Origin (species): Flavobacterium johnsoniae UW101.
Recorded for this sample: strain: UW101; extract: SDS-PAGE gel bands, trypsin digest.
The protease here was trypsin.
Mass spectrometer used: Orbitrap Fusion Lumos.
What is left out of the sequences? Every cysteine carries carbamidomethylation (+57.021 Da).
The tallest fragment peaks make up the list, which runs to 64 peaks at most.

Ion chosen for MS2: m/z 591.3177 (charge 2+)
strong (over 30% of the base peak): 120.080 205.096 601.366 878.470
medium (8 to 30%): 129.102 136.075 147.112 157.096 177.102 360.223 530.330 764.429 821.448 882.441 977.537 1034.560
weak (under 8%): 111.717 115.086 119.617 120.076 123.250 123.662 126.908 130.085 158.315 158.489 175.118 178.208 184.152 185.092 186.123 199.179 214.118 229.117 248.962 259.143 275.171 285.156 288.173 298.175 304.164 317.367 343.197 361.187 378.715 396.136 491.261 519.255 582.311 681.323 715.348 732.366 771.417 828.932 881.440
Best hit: FGVGGYAGINVK (confidence 99%)
Molecular formula: C55H84N14O15
Calculated mass: 1180.6241 Da
Intensity explained: 77%
Bond coverage: 9 of 11
Measured neutral mass: 1180.621 Da
Stretches of unproven order: G8-I9, N10-V11
Fragment annotation:
- 120.080: Imm-F
- 129.102: y_1-18
- 130.085: y_1-17
- 136.075: Imm-Y
- 147.112: y_1
- 157.096: internal GV
- 177.102: a_2
- 186.123: internal NV-28
- 205.096: b_2
- 214.118: internal NV
- 285.156: internal GIN
- 304.164: b_3
- 343.197: y_3-17
- 360.223: y_3
- 361.187: b_4
- 530.330: y_5
- 582.311: precursor-18^2
- 601.366: y_6
- 764.429: y_7
- 821.448: y_8
- 878.470: y_9
- 977.537: y_10
- 1034.560: y_11